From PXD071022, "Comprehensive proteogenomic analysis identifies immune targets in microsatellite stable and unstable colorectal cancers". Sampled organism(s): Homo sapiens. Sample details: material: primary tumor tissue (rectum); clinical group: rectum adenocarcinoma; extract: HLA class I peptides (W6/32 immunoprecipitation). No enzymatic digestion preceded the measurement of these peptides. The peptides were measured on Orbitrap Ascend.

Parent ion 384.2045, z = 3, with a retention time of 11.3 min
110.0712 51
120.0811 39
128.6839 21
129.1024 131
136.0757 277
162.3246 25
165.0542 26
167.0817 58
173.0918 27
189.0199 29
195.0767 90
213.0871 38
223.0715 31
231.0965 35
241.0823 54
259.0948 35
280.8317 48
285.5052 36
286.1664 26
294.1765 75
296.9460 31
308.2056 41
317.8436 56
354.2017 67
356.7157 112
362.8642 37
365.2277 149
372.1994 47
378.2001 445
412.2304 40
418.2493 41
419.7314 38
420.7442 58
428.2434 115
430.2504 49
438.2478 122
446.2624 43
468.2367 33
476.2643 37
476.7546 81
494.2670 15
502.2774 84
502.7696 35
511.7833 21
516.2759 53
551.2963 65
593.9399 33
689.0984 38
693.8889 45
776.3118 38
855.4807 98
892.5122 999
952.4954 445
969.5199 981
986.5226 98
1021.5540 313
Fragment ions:
  136.0757 Y immonium
  231.0965 a2
  241.0823 b2-H2O
  259.0948 b2
  354.2017 y5^2
  378.2001 precursor-H2O^3
  418.2493 y6^2
  419.7314 b7-NH3^2
  428.2434 b7^2
  438.2478 y7-NH3^2
  476.2643 b8-H2O^2
  476.7546 b8-NH3^2
  502.2774 y8-H2O^2
  502.7696 y8-NH3^2
  551.2963 y4
  855.4807 b7
  892.5122 y7
  952.4954 b8-NH3
  969.5199 b8
  1021.5540 y8
Best hit: EEGKRVRNY (prob. 99%)
Mods: none
Molecular formula: C48H79N17O16
Monoisotopic mass: 1149.5891 Da
Precursor error: +2.3 ppm
Matched intensity: 71%
Bond coverage: 7 of 8
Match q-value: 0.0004
Species: Homo sapiens
Order not shown by the fragments: V6-R7